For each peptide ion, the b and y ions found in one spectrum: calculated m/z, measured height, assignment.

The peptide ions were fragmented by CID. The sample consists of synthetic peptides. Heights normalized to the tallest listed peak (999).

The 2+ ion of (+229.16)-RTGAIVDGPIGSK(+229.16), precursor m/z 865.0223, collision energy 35
-----
376.276=30 (y1)
386.271=20 (b1)
463.308=10 (y2)
520.329=50 (y3)
633.413=10 (y4)
728.462=20 (b5)
730.466=20 (y5)
787.488=999 (y6)
827.530=30 (b6)
902.514=30 (y7)
942.557=959 (b7)
1001.583=10 (y8)
1209.715=20 (b10)
1242.725=10 (y11)
1343.773=20 (y12)
-----

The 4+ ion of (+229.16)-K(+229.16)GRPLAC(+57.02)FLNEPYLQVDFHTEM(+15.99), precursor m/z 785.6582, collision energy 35
-----
396.144=26 (y3)
463.613=13 (b8+++)
501.307=53 (b9+++)
511.716=39 (y8++)
533.202=79 (y4)
539.322=92 (b10+++)
541.366=13 (b6++)
568.258=66 (y9++)
582.336=631 (b11+++)
587.428=39 (b1)
614.687=263 (b12+++)
621.381=39 (b7++)
644.450=13 (b2)
649.790=13 (y10++)
669.041=802 (b13+++)
680.271=171 (y5)
694.915=105 (b8++)
698.316=434 (y11++)
706.736=289 (b14+++)
749.422=605 (b15+++)
751.458=171 (b9++)
762.837=39 (y12++)
795.298=223 (y6)
800.551=13 (b3)
808.479=171 (b10++)
819.859=13 (y13++)
820.787=276 (b17+++)
851.735=26 (y21+++)
869.810=145 (b18+++)
873.000=999 (b11++)
876.401=39 (y14++)
894.366=355 (y7)
897.603=26 (b4)
915.496=131 (b19+++)
921.527=26 (b12++)
949.179=131 (b20+++)
949.935=53 (y15++)
992.193=828 (b21+++)
1003.058=631 (b13++)
1022.425=237 (y8)
1059.600=302 (b14++)
1123.630=118 (b15++)
1135.509=79 (y9)
1230.677=13 (b17++)
1298.572=26 (y10)
1395.625=53 (y11)
-----

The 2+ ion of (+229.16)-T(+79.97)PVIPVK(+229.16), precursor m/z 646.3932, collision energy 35
-----
376.276=40 (y1)
411.184=500 (b1)
572.397=340 (y3)
607.305=60 (b3)
685.481=60 (y4)
720.389=150 (b4)
881.602=999 (y6)
916.511=10 (b6)
-----

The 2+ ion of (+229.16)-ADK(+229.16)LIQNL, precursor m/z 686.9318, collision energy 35
-----
301.207=40 (b1)
374.203=10 (y3)
416.234=240 (b2)
443.792=160 (b4++)
487.287=30 (y4)
500.334=320 (b5++)
536.832=10 (y7++)
564.363=629 (b6++)
600.372=10 (y5)
621.385=999 (b7++)
773.492=30 (b3)
886.576=70 (b4)
957.629=220 (y6)
999.660=120 (b5)
1072.656=40 (y7)
1127.719=40 (b6)
-----

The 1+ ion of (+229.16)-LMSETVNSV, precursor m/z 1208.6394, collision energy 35
-----
343.254=50 (b1)
474.295=220 (b2)
561.327=180 (b3)
690.369=669 (b4)
791.417=979 (b5)
866.392=20 (y8)
890.485=979 (b6)
1004.528=999 (b7)
1091.560=689 (b8)
-----